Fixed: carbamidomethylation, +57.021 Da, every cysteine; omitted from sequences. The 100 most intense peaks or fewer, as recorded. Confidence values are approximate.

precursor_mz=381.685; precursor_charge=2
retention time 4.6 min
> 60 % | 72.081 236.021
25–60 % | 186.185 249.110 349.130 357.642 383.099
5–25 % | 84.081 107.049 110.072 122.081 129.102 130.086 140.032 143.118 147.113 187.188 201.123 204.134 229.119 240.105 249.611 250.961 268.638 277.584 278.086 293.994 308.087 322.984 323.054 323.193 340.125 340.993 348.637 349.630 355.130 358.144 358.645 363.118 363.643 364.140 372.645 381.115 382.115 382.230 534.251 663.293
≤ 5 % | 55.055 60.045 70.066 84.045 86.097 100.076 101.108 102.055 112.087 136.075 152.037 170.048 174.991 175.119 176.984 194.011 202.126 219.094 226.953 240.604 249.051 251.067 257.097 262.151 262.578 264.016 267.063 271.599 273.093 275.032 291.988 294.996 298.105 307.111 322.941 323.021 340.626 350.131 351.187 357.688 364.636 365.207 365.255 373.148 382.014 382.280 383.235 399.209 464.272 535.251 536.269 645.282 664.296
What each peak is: 147.113 = y1+ +K, 204.134 = y2+ +G, 534.251 = y5+ +SNE, 663.293 = y6+ +E, 229.119 = b2+ +VE, 129.102 = y1-H2O+, 130.086 = y1-NH3+, 645.282 = y6-H2O+, 201.123 = a2+, 60.045 = S immonium, 72.081 = V immonium, 84.045 = E-H2O immonium, 84.081 = K-NH3 immonium, 101.108 = K immonium, 102.055 = E immonium, 202.126 = a2+ isotope, 535.251 = y5+ isotope, 664.296 = y6+ isotope
Best match: VESNEGK
Confidence: 80%
Could also be: anything else 20%

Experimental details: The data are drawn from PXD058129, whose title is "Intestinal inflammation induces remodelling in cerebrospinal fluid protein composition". This sample is of Mus musculus origin. Mice with colitis induced by dextran sodium sulfate were compared with control mice to test how peripheral intestinal inflammation changes cerebrospinal fluid protein composition. Label-free proteomics was run on single-animal CSF samples. Conditions of this sample: material: cerebrospinal fluid; extract: ENRICH-iST bead enrichment. The enzyme used for digestion was trypsin. Instrument for these spectra: Q Exactive.